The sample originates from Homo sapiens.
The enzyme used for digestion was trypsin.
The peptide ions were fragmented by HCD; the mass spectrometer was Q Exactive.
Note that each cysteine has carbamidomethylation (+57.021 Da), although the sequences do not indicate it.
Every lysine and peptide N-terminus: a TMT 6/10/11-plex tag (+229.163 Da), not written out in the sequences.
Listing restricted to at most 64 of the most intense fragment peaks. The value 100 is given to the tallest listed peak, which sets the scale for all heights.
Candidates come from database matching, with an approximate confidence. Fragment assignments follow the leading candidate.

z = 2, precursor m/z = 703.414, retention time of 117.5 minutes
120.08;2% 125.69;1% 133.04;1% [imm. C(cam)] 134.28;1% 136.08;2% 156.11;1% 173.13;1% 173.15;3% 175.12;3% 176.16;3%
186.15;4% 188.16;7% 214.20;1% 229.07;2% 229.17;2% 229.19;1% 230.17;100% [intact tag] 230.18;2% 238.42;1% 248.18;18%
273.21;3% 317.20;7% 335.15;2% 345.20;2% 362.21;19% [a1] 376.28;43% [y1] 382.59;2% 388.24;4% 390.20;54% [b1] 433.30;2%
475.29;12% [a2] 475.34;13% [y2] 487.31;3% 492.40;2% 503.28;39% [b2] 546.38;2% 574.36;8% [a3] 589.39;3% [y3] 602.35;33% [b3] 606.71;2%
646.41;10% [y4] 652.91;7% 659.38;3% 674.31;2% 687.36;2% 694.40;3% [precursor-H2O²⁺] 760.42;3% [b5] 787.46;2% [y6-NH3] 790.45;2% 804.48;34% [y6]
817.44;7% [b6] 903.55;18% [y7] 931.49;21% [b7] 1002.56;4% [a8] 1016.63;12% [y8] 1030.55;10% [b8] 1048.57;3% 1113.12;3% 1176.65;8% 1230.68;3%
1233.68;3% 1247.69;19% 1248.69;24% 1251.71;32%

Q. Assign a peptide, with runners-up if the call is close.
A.
- CLVTGGNVK (0.98)